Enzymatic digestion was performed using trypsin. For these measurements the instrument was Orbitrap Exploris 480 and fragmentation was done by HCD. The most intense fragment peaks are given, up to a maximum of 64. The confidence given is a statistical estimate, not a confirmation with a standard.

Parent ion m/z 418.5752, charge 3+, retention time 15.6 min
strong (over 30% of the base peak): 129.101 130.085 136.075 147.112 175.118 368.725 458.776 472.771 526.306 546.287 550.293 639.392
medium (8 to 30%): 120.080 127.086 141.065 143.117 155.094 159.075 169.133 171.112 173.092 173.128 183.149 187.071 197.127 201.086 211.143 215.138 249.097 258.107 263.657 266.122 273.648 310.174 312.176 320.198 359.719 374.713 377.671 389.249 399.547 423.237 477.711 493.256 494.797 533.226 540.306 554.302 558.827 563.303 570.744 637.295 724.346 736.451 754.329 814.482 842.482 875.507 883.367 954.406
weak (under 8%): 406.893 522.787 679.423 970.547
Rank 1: HQLNVRPVYK
Certainty: 0.99
Competing matches: none
PTMs: none
Precursor mass error: -0.2 ppm
Intensity explained: 28%
Backbone bonds with an ion: 7 of 9
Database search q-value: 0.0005
Measured neutral mass: 1252.704 Da
Fragment annotation:
  129.101 y1-H2O
  130.085 y1-NH3
  136.075 imm(Y)
  147.112 y1
  249.097 b2-NH3
  266.122 b2
  310.174 y2
  374.713 b6++
  423.237 b7++
  472.771 b8++
  494.797 y8++
  554.302 b9++
  558.827 y9++
  875.507 y7